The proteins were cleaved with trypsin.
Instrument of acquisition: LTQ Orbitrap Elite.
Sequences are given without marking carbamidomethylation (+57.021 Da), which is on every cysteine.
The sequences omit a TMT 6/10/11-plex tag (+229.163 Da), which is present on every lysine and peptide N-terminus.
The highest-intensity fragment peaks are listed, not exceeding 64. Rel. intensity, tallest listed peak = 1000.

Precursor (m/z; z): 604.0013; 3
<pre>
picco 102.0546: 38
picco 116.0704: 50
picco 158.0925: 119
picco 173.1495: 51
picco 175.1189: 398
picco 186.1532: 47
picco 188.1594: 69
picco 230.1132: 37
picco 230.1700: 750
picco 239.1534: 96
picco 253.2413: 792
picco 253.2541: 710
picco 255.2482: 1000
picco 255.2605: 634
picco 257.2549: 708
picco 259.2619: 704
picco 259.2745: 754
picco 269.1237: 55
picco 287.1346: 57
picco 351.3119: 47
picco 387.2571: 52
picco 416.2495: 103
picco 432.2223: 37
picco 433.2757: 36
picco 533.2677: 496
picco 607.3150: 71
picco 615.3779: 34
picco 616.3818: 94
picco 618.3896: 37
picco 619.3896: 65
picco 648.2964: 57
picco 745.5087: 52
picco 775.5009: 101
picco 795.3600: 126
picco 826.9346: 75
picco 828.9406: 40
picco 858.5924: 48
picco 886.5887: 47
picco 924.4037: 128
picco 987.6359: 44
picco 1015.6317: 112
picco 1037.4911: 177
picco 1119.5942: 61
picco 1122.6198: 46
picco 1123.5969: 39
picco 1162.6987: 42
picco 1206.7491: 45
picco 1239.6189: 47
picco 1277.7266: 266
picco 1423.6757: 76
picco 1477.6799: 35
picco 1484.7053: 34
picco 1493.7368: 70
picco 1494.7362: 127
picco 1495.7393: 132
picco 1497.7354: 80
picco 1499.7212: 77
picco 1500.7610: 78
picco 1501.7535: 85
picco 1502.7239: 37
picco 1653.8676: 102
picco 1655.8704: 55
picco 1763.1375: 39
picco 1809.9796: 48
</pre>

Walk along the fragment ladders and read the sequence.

The precursor is at m/z 604.0013, its charge is 3+, and its neutral mass is 1808.982 Da.

The y-ion series, read from the C-terminus, with a start of 19.018 (water plus a proton):
y1 175.1189: +156.1011 = R
y3 432.2223: +257.1034 = a gap that could be A + W, or C(+57.02) + P, or E + Q
y4 533.2677: +101.0454 = T
y5 648.2964: +115.0287 = D
y6 795.3600: +147.0636 = F
y7 924.4037: +129.0437 = E
y8 1037.4911: +113.0874 = L/I
How far from the last y ion to MH+? 772.50 = a gap that could be K(+229.16) + W, after taking off the terminal +229.16

b ladder, read from the N-terminal end, beginning with a proton (1.007):
b1 416.2495: +415.2422 = W with the terminal +229.16
b3 886.5887: +470.3392 = a gap that could be K(+229.16) + L/I
b4 1015.6317: +129.0430 = E
b5 1162.6987: +147.0670 = F
b6 1277.7266: +115.0279 = D

b 416.2495 plus y 1037.4911 differs from the neutral mass plus two protons by 357.26 = K(+229.16)

Result: WKLEFDT<gap 257.1034>R, incomplete where a mass is shown. Read L as L or I.

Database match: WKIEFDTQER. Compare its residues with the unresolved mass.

QE weighs 257.101, for the gap of 257.1034.
The whole peptide comes to 1808.983 Da, against 1808.982 measured.

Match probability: 99%
Identified fragments:
mz,ion
230.17,cleaved tag
533.27,y4
175.12,y1
1277.73,b6
1037.49,y8
924.40,y7
795.36,y6
158.09,y1-NH3
1015.63,b4
416.25,b1
287.13,y2-NH3
648.30,y5
745.51,a2
387.26,b2^2+
1809.98,precursor
858.59,a3
886.59,b3
987.64,a4
1162.70,b5
102.05,imm. E
432.22,y3